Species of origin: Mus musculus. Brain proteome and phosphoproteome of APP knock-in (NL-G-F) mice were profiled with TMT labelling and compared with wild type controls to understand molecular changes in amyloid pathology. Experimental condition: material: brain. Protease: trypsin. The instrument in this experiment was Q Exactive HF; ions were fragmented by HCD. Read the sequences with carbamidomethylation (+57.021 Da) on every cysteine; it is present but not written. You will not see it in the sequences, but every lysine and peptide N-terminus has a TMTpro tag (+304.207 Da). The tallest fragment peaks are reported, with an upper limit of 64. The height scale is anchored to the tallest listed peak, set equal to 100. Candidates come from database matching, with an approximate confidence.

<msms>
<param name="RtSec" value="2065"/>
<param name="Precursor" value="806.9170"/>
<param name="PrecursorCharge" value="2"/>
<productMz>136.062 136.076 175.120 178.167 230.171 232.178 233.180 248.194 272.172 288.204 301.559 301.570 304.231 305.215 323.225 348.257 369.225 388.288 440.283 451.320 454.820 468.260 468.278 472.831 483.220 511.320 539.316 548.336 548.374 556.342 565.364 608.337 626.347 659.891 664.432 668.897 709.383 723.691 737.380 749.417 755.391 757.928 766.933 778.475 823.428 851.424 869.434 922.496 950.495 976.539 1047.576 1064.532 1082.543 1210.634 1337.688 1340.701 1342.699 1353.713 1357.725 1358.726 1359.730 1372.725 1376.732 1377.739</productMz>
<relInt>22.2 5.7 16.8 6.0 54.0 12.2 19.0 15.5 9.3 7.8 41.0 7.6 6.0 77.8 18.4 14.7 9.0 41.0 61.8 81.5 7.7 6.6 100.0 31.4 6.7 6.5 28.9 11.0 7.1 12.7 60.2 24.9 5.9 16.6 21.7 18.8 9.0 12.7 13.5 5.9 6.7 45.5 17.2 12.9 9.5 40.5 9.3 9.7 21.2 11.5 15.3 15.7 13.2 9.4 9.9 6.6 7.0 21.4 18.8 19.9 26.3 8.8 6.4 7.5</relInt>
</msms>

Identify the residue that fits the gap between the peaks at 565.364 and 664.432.
Observed difference: 99.068. Matching residue: valine (V). Residue mass: 99.068.

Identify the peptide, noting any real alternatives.
YAS[Phospho]ENVNK (prob. 99%)

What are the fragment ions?
136.076 → imm. Y
305.215 → whole tag
440.283 → a(1)
451.320 → y(1)
468.278 → b(1)
511.320 → a(2)
539.316 → b(2)
548.336 → y(2)-17
565.364 → y(2)
608.337 → b(3)-98
664.432 → y(3)
737.380 → b(4)-98
757.928 → p-98^2
778.475 → y(4)
851.424 → b(5)-98
950.495 → b(6)-98
976.539 → y(6)-98
1047.576 → y(7)-98
1064.532 → b(7)-98

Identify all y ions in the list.
y1, y2, y3 and y4.

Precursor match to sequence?
A theoretical m/z of 806.9150 puts the error at +2.5 ppm.

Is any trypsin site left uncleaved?
There are none.

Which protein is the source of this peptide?
Ras-related protein Rab-1A (Rab1a, P62821), residues 112 to 119; number of other genes with the same peptide: 1.